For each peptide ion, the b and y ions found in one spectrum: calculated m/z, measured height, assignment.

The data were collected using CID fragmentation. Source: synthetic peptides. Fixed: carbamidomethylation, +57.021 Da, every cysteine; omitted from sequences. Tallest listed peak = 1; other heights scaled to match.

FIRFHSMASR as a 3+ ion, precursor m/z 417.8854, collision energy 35
167.10 0.007 [y3++] | 175.12 0.210 [y1] | 209.13 0.014 [b3++] | 232.62 0.037 [y4++] |
261.16 0.211 [b2] | 262.15 0.078 [y2] | 276.13 0.082 [y5++] | 282.67 0.010 [b4++] |
333.19 0.638 [y3] | 344.66 0.053 [y6++] | 351.20 1.000 [b5++] | 394.71 0.577 [b6++] |
460.23 0.115 [b7++] | 464.23 0.495 [y4] | 496.25 0.509 [y8++] | 539.27 0.126 [b9++] |
551.26 0.792 [y5] | 552.79 0.364 [y9++] | 564.33 0.032 [b4] | 688.32 0.013 [y6] |
701.39 0.195 [b5] | 788.42 0.009 [b6] | 835.39 0.006 [y7]

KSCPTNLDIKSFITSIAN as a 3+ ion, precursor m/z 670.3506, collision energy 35
204.10 0.027 [y2] | 216.13 0.001 [b2] | 237.11 0.001 [b4++] | 287.64 0.003 [b5++] |
317.18 0.008 [y3] | 376.16 0.005 [b3] | 401.20 0.005 [b7++] | 404.21 0.022 [y4] |
473.22 0.003 [b4] | 505.26 0.069 [y5] | 515.26 0.013 [b9++] | 547.32 0.023 [y10++] |
574.27 0.008 [b5] | 579.30 0.027 [b10++] | 604.83 0.090 [y11++] | 618.35 0.028 [y6] |
622.82 0.014 [b11++] | 661.37 0.103 [y12++] | 688.31 0.007 [b6] | 696.35 0.044 [b12++] |
718.39 0.004 [y13++] | 752.90 0.254 [b13++] | 765.41 0.012 [y7] | 801.39 0.014 [b7] |
803.42 0.159 [b14++] | 817.44 0.009 [y15++] | 846.93 0.152 [b15++] | 852.45 0.017 [y8] |
897.46 0.008 [y16++] | 903.48 0.670 [b16++] | 916.42 0.014 [b8] | 939.00 1.000 [b17++] |
940.97 0.036 [y17++] | 980.54 0.006 [y9] | 1029.50 0.019 [b9] | 1093.63 0.006 [y10] |
1157.60 0.001 [b10] | 1208.65 0.027 [y11] | 1244.63 0.001 [b11] | 1435.78 0.001 [y13]

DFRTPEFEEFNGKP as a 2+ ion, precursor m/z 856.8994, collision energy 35
244.17 0.001 [y2] | 263.10 0.003 [b2] | 301.19 0.015 [y3] | 415.23 0.010 [y4] |
419.20 0.053 [b3] | 447.21 0.012 [b7++] | 484.23 0.010 [y8++] | 511.73 0.006 [b8++] |
520.25 0.082 [b4] | 548.75 0.004 [y9++] | 562.30 0.024 [y5] | 576.25 0.043 [b9++] |
597.28 0.011 [y10++] | 617.30 0.008 [b5] | 649.79 0.030 [b10++] | 691.34 0.042 [y6] |
706.81 0.030 [b11++] | 725.85 0.042 [y12++] | 735.32 0.048 [b12++] | 746.35 0.147 [b6] |
799.37 1.000 [b13++] | 799.39 1.000 [y13++] | 820.38 0.046 [y7] | 893.42 0.121 [b7] |
967.45 0.033 [y8] | 1022.46 0.207 [b8] | 1096.49 0.004 [y9] | 1151.50 0.247 [b9] |
1193.55 0.035 [y10] | 1294.59 0.018 [y11] | 1298.57 0.171 [b10] | 1412.61 0.144 [b11] |
1450.70 0.001 [y12] | 1469.63 0.136 [b12] | 1597.73 0.039 [b13] | 1597.76 0.039 [y13]

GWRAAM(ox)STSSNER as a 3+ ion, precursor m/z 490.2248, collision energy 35
175.12 0.019 [y1] | 244.11 0.024 [b2] | 253.12 0.010 [y4++] | 296.64 0.074 [y5++] |
304.16 0.021 [y2] | 345.16 0.178 [b6++] | 347.16 0.053 [y6++] | 388.68 0.111 [b7++] |
390.68 0.037 [y7++] | 400.21 0.029 [b3] | 418.20 0.092 [y3] | 439.20 0.544 [b8++] |
464.20 0.052 [y8++] | 482.72 0.010 [b9++] | 499.71 0.017 [y9++] | 505.24 0.309 [y4] |
526.23 0.045 [b10++] | 535.23 0.016 [y10++] | 542.28 0.044 [b5] | 583.26 0.024 [b11++] |
592.27 1.000 [y5] | 613.28 0.091 [y11++] | 647.78 0.024 [b12++] | 689.32 0.060 [b6] |
693.32 0.081 [y6] | 706.32 0.007 [y12++] | 776.35 0.032 [b7] | 780.35 0.129 [y7] |
877.40 0.035 [b8] | 927.38 0.001 [y8] | 964.43 0.002 [b9] | 1051.46 0.001 [b10]